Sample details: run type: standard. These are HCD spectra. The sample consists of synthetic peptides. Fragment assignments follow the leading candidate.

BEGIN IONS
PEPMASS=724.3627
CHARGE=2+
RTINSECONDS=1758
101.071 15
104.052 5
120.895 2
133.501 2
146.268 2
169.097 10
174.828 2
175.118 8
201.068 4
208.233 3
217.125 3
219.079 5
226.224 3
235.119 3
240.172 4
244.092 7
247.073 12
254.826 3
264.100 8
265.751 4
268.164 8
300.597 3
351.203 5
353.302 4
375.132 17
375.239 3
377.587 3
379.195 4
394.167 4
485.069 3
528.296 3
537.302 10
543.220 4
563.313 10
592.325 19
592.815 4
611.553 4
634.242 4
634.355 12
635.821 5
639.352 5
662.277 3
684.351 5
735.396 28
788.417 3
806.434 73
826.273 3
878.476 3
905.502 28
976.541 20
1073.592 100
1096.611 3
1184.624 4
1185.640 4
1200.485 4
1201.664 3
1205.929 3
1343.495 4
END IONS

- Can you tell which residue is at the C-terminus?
  R (arginine).

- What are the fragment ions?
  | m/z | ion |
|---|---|
| 101.071 | immonium Q |
| 104.052 | immonium M |
| 169.097 | int PA |
| 175.118 | y1 |
| 219.079 | a2 |
| 244.092 | int DQ |
| 247.073 | b2 |
| 268.164 | int PAV |
| 375.132 | b3 |
| 375.239 | y3 |
| 528.296 | y11-H2O 2+ |
| 537.302 | y11 2+ |
| 543.220 | b5 |
| 563.313 | y5 |
| 592.325 | y12-H2O 2+ |
| 592.815 | y12-NH3 2+ |
| 634.355 | y6 |
| 735.396 | y7 |
| 788.417 | y8-H2O |
| 806.434 | y8 |
| 905.502 | y9 |
| 976.541 | y10 |
| 1073.592 | y11 |
| 1184.624 | y12-NH3 |
| 1201.664 | y12 |

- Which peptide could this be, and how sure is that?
  MDQPAVATASTSIR
Probability correct: 0.99